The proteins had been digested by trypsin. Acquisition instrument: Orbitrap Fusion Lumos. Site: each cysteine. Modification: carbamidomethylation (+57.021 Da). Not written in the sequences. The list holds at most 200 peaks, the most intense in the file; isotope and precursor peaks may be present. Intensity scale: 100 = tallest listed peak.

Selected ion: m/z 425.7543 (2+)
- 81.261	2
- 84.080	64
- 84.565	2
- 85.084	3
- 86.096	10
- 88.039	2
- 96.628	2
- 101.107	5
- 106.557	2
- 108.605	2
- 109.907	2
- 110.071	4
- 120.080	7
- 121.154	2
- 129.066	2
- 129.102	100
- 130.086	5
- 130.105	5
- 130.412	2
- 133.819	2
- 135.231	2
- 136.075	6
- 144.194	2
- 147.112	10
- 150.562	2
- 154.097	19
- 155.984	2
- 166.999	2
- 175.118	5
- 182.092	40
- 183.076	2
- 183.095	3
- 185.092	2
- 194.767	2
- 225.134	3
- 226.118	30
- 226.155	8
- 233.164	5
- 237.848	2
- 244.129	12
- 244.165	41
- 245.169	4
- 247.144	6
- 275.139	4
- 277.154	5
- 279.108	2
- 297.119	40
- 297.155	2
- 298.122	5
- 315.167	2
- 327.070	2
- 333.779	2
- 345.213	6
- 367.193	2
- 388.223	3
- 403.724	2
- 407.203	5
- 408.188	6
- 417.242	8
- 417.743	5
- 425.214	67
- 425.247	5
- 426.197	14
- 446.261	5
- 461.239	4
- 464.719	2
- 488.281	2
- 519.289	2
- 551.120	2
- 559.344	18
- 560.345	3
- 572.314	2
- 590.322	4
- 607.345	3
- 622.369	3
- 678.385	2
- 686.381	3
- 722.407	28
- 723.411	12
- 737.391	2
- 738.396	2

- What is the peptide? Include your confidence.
  * KYLTTPK [99%]

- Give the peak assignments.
  129.10 → y1-H2O
84.08 → immonium K-NH3
244.17 → y2
722.41 → y6
559.34 → y5
723.41 → y6 isotope
86.10 → immonium L/I
147.11 → y1
226.16 → y2-H2O
417.24 → precursor-NH3++
345.21 → y3
136.08 → immonium Y
130.11 → y1-H2O isotope
446.26 → y4
417.74 → precursor-NH3++ isotope
101.11 → a1
130.09 → y1-NH3
275.14 → b2-NH3
590.32 → b5-NH3
245.17 → y2 isotope
560.35 → y5 isotope
607.35 → b5
85.08 → immonium K-NH3 isotope
388.22 → b3-NH3
686.38 → b6-H2O
488.28 → b4-H2O

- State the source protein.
  Crinivirus P26 protein (CTI18_01750, A0A2G8I9G6), residues 241 to 247 (other genes whose proteins hold it: 1).

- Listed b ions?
  b5.

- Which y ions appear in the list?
  y1, y2, y3, y4, y5 and y6.